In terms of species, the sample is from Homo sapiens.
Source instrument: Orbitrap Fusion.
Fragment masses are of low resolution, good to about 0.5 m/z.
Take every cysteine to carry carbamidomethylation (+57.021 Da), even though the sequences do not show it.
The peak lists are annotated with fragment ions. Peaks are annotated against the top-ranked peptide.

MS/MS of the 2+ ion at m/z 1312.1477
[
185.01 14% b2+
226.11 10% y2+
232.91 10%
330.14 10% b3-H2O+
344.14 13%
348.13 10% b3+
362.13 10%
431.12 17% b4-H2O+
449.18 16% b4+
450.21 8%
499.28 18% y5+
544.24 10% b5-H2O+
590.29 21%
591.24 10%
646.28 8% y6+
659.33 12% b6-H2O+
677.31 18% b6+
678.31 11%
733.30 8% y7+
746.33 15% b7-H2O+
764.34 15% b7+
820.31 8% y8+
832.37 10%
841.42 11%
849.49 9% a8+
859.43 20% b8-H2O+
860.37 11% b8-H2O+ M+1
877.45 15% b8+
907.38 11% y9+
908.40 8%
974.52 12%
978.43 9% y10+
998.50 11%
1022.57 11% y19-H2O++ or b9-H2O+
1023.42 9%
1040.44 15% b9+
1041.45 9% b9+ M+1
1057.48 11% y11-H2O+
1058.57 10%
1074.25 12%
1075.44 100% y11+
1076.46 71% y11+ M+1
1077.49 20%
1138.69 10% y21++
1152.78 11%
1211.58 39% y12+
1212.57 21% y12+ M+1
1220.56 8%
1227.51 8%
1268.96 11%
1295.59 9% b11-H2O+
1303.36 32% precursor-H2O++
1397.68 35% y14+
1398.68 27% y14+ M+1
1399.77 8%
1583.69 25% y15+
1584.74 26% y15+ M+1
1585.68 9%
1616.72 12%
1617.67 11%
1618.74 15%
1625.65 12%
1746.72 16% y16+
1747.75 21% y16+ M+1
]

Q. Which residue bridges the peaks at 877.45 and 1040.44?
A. Difference 162.99, in line with tyrosine (Y) (residue mass 163.06).

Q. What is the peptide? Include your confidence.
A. SPYTLDSLYWSVK(+8.01)PASSSFGSEAK(+8.01)
How sure: 99%
Runners-up: none in contention

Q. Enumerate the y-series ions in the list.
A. y2, y5, y6, y7, y8, y9, y10, y11, y12, y14, y15, y16 and y21.

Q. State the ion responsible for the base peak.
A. m/z 1075.44 is y11+: the last 11 residues (PASSSFGSEAK), charge 1+.

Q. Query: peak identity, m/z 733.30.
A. Identity of m/z 733.30: y7+ - the last 7 residues (SFGSEAK), charge 1+.

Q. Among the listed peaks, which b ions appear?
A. b2, b3, b4, b6, b7, b8 and b9.